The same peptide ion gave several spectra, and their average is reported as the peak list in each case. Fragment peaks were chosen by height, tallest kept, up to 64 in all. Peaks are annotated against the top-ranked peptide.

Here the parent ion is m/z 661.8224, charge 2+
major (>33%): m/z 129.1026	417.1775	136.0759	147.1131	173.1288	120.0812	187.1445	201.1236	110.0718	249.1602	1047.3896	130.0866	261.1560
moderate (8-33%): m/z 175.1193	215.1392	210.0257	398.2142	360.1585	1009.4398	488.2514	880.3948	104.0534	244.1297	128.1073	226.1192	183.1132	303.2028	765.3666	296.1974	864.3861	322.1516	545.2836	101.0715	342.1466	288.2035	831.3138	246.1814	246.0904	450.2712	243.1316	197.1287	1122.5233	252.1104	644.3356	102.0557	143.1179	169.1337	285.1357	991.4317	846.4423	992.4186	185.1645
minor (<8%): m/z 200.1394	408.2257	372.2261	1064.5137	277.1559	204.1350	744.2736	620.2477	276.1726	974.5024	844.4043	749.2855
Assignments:
- y1, 147.1131
- y2, 261.1560
- y3, 398.2142
- y4, 545.2836
- y6, 765.3666
- y7, 880.3948
- y8, 1009.4398
- y9, 1122.5233
- b2, 201.1236
- y1-H2O, 129.1026
- y1-NH3, 130.0866
- y2-NH3, 244.1297
- y8-H2O, 991.4317
- y8-NH3, 992.4186
- b2-H2O, 183.1132
- b3-H2O, 296.1974
- a2, 173.1288
- internal TI-CO, 187.1445
- internal TI-H2O, 197.1287
- internal TI, 215.1392
- internal IE, 243.1316
- internal HN, 252.1104
- internal FH, 285.1357
- imm E, 102.0557
- imm H, 110.0718
- imm F, 120.0812
- imm Y, 136.0759
Suggested sequence: VTIEDGYFHNK, very high
Backbone bonds with an ion: 8 of 10
Source protein: Evolved beta-galactosidase subunit beta (ebgC, P0AC73)
Species: Escherichia coli

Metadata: The sample comes from Escherichia coli. Fragmentation | HCD.